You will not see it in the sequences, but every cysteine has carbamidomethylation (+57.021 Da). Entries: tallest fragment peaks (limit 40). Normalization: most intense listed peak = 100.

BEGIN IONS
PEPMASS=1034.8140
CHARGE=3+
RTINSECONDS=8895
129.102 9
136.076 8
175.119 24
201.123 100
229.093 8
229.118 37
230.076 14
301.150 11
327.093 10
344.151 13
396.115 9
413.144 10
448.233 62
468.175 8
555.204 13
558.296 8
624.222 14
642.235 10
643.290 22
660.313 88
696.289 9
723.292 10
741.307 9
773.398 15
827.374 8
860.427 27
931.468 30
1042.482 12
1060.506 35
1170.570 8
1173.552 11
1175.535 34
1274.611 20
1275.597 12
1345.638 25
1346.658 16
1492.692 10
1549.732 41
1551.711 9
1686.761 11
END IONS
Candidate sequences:
1. DLDNNSVMITAQNHGFAVDEASLPDCLR, very strong
Chemical formula: C129H204N38O47S2
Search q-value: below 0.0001
From protein: Carbamoyl phosphate synthase small chain (carA, B4F2U0)
Position in protein: 299-326
Neutral mass: 3101.420 Da
Order taken from the database: D1-L2, D3-H14, G15-F16, P24-D25, C26-L27
Assignments:
  175.119 y1
  201.123 a2
  229.093 int. NN
  229.118 b2
  230.076 int. DN
  301.150 int. NSV
  448.233 y3
  555.204 b5-NH3
  642.235 b6-NH3
  643.290 y5-NH3
  660.313 y5
  741.307 b7-NH3
  773.398 y6
  860.427 y7
  931.468 y8
  1060.506 y9
  1175.535 y10
  1274.611 y11
  1345.638 y12
  1549.732 y14
  1551.711 prec²⁺

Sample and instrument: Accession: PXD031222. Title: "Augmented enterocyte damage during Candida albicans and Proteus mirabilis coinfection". The study's record names Candida albicans and Proteus mirabilis HI4320. Sample details: strain: HI4320; medium: KBM cell culture medium; treatment: none (unconditioned medium); time: 5 h. Digestion protease: trypsin. Acquisition was done on Q Exactive HF.